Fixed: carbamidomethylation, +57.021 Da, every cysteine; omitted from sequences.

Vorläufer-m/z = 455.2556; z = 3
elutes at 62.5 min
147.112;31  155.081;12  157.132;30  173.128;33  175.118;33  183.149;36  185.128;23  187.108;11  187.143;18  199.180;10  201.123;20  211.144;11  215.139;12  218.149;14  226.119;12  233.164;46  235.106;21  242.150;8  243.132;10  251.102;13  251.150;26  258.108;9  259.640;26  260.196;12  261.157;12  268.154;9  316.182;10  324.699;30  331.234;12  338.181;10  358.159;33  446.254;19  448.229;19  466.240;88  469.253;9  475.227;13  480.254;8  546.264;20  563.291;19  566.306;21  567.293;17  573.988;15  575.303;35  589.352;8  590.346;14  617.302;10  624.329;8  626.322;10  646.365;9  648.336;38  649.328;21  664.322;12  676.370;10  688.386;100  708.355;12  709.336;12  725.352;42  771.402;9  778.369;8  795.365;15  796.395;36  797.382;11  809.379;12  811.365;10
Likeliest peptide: LHSQPILEDLAK
Assignment confidence: 0.99
Formula: C61H102N16O19; Theoretical neutral mass: 1362.7507 Da; Matched intensity: 35%; Backbone bonds with an ion: 10 of 11; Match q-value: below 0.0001; Neutral mass: 1362.745 Da
Fragment ions:
y1 147.112
y2-NH3 201.123
y2 218.149
b2 251.150
y3 331.234
b3 338.181
internal LED 358.159
y4 446.254
b4-H2O 448.229
b4 466.240
b5-NH3 546.264
b5 563.291
y5 575.303
b6 676.370
y6 688.386

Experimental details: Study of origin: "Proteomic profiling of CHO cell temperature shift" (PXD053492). The sample was sourced from Cricetulus griseus. Protease: trypsin. Precursors were fragmented using HCD; instrument: Orbitrap Eclipse.